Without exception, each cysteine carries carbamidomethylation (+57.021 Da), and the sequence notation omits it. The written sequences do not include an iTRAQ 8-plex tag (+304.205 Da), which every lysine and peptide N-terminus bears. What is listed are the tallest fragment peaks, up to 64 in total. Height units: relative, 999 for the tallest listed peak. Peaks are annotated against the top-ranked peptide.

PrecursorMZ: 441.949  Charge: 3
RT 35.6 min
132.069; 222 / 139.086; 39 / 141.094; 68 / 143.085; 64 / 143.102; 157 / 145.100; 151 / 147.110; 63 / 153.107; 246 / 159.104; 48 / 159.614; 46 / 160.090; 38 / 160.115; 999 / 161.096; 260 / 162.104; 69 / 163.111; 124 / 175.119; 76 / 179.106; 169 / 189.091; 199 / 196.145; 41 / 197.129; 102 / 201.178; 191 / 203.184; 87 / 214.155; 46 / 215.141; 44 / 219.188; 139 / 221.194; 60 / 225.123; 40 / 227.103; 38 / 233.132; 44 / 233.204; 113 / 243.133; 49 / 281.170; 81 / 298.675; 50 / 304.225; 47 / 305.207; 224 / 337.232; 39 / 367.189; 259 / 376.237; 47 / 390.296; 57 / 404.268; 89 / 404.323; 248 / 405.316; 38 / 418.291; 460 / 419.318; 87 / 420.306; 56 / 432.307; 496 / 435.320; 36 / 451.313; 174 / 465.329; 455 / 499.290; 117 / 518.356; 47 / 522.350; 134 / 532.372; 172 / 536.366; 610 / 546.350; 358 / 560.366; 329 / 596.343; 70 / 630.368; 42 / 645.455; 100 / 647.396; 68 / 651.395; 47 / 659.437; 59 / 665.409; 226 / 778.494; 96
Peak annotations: 451.313 -> y1 +K, 522.350 -> y2 +A, 651.395 -> y3 +E, 418.291 -> b1 +I, 560.366 -> b3 +AA, 390.296 -> a1, 532.372 -> a3, 305.207 -> intact tag
Peptide candidates:
* IAALEAK (very low, 35%)
* LVGMPAK (very low, 15%)
Different peptides fit this precursor.

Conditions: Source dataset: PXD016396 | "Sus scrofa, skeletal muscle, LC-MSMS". The sample was prepared from Sus scrofa domesticus. Recorded for this sample: run type: fraction series; strain: Duroc x Landrace x Large White crossbred; material: longissimus dorsi skeletal muscle; multiplexed diets: control (1.31% lysine), lysine deficiency (0.83% lysine), lysine rescue, pooled reference; fraction: 14. The proteins had been digested by trypsin. Spectra were recorded on Orbitrap Fusion using HCD fragmentation.